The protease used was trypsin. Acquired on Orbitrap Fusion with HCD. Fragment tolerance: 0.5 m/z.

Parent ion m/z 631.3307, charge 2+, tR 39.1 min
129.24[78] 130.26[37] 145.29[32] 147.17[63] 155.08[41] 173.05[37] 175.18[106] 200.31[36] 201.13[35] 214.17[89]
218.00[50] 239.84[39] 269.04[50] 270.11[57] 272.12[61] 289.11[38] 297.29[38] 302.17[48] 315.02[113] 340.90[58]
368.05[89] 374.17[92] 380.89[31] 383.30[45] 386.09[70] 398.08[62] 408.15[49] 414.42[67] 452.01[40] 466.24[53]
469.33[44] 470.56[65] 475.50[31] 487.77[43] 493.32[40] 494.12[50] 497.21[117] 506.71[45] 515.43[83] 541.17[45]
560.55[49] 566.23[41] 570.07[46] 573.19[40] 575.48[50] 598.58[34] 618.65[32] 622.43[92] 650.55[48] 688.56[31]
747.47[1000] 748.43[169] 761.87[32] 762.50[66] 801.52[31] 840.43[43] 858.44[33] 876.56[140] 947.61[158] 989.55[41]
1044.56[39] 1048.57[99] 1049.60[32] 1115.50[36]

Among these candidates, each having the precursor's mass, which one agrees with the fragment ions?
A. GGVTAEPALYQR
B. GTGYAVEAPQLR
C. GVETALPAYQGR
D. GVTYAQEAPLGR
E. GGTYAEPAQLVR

GGVTAEPALYQR, listed as A. b and y ions matched: 12 for A, 1 for B, 1 for C, 2 for D and 3 for E.

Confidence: high, 99%
Ions assigned: {"175.18": "y1", "466.24": "y3", "650.55": "y5", "747.47": "y6", "374.17": "y6^2", "876.56": "y7", "947.61": "y8", "1048.57": "y9", "214.17": "b3", "315.02": "b4", "515.43": "b6", "858.44": "y7-H2O", "297.29": "b4-H2O", "368.05": "b5-H2O", "497.21": "b6-H2O", "622.43": "prec-H2O^2", "748.43": "y6 iso1", "1049.60": "y9 iso1"}